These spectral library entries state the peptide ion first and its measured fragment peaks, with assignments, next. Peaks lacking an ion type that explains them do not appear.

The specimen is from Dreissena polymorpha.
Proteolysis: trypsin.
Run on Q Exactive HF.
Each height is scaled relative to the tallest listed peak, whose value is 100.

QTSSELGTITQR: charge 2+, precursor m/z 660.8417
101.071 14 a1
175.119 20 y1
199.071 28 internal SE-H2O
202.118 9 a2
212.103 24 b2-H2O
213.086 11 b2-NH3
217.082 8 internal SE
230.114 16 b2
286.104 5 internal SSE-H2O
299.134 7 b3-H2O
300.117 3 b3-NH3
303.177 5 y2
304.114 3 internal SSE
386.169 2 b4-H2O
387.150 6 b4-NH3
387.200 6 y3-NH3
404.225 23 y3
515.209 10 b5-H2O
516.195 5 b5-NH3
517.309 15 y4
618.358 13 y5
628.295 3 b6-H2O
651.837 36 prec-H2O(2+)
657.367 2 y6-H2O
658.357 2 y6-NH3
675.378 100 y6
788.462 61 y7
917.510 20 y8
1004.538 22 y9
1073.559 3 y10-H2O
1074.544 2 y10-NH3
1091.568 58 y10
1174.601 2 y11-H2O
1192.613 9 y11
Probability: 99%